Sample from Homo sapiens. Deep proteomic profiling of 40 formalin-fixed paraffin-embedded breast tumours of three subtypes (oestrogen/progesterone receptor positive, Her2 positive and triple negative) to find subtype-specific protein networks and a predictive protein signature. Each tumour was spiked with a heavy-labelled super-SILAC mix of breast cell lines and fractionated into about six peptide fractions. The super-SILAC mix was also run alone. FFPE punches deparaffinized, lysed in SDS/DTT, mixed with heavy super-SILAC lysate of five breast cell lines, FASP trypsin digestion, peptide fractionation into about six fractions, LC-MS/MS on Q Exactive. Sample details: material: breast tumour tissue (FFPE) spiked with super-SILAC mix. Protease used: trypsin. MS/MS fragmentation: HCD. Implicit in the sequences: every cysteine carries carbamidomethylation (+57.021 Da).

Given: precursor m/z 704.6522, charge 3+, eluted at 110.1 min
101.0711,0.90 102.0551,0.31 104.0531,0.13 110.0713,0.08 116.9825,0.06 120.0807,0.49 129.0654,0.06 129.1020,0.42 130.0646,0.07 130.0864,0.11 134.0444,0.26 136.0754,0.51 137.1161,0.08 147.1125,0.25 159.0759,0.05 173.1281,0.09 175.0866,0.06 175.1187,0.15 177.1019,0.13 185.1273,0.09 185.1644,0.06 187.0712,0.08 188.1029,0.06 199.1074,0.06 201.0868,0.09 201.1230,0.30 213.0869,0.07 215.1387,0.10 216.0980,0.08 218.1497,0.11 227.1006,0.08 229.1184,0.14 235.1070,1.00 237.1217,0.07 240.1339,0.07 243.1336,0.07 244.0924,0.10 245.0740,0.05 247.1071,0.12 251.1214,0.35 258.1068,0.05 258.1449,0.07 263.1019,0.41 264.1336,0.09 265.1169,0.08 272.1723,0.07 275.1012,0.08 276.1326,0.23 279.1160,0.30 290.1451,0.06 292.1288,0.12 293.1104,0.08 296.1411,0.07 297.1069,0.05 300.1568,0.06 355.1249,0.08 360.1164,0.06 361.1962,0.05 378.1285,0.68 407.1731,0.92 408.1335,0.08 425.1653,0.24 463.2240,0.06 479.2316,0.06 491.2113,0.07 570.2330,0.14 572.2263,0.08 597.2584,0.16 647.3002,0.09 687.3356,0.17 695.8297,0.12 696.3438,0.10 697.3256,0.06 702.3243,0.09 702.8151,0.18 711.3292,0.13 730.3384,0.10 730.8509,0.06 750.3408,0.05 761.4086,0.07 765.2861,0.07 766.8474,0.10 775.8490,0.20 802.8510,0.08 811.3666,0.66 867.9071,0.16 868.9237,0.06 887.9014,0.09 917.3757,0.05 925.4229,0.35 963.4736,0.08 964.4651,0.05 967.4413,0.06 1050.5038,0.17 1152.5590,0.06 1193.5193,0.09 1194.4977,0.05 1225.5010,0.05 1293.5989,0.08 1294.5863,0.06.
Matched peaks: 101.0711 = imm Q | 102.0551 = imm E | 120.0807 = imm F | 129.1020 = y_1-H2O | 130.0864 = y_1-NH3 | 147.1125 = y_1 | 235.1070 = a_2 | 263.1019 = b_2 | 300.1568 = internal DIA | 360.1164 = b_3-H2O | 378.1285 = b_3 | 491.2113 = b_4 | 647.3002 = y_11++ | 702.3243 = y_12-H2O++ | 702.8151 = y_12-NH3++ | 711.3292 = y_12++ | 761.4086 = y_6 | 766.8474 = y_13-H2O++ | 775.8490 = y_13++ | 802.8510 = y_14-NH3++ | 811.3666 = y_14++ | 867.9071 = y_15++ | 925.4229 = y_16++ | 963.4736 = y_8 | 1050.5038 = y_9 | 1293.5989 = y_11
Best candidate: DFDIAEQNESSDEESLRK
Probability: 0.99
Chemical formula: C86H134N24O38 | Calculated monoisotopic mass: 2110.9291 Da | Matched intensity: 46% | Bonds covered: 10 of 17 | Taxon: Homo sapiens | Order taken from the database: D1-F2, N8-E9, S11-D12, E13-R17